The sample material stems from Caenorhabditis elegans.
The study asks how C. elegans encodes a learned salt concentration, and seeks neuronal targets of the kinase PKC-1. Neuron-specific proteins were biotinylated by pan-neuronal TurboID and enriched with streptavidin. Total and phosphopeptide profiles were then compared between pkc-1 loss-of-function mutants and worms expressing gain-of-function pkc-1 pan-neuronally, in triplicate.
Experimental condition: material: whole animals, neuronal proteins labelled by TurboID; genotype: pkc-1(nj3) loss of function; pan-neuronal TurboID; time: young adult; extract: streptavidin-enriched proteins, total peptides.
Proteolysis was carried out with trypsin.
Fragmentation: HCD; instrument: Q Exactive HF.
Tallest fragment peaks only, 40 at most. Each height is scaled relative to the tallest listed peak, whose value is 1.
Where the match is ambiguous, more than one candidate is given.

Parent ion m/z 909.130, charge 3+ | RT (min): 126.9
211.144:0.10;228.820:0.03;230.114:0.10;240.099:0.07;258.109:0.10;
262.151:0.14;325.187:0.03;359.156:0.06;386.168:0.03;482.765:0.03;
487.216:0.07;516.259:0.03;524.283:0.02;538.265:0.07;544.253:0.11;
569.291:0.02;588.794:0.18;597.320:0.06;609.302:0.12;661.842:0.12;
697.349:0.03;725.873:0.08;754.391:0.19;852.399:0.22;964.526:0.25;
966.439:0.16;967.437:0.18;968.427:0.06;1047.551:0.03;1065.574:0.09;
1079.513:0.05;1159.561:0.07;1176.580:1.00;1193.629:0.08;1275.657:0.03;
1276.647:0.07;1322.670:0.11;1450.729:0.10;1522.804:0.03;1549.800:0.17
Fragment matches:
- internal PL, 211.14
- internal TQ, 230.11
- internal QE-H2O, 240.10
- internal QE, 258.11
- y2, 262.15
- internal QVP, 325.19
- internal TQE, 359.16
- internal QEQ, 386.17
- b9²⁺, 482.77
- internal TQEQ, 487.22
- a5, 516.26
- b10-H2O²⁺, 524.28
- y4, 538.27
- b5, 544.25
- internal PITQE, 569.29
- y10²⁺, 588.79
- b11²⁺, 597.32
- y5, 609.30
- b12²⁺, 661.84
- internal PITQEQ, 697.35
- b13²⁺, 725.87
- b7, 754.39
- y7, 852.40
- b9, 964.53
- y8, 966.44
- y8 iso1, 967.44
- b10-H2O, 1047.55
- b10, 1065.57
- y9, 1079.51
- y10-NH3, 1159.56
- y10, 1176.58
- b11, 1193.63
- y11, 1275.66
- b12, 1322.67
- b13, 1450.73
- b14, 1549.80
What it could be:
#1 VSYGHPLPITQEQVPLNGWAFESR (99%)
Mods: none
Bond coverage: 14 of 23
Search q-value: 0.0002
Protein match: Propionyl-CoA carboxylase alpha chain, mitochondrial (pcca-1, Q19842)
Position in protein: 362-385
Protein's organism: Caenorhabditis elegans
Measured neutral mass: 2724.368 Da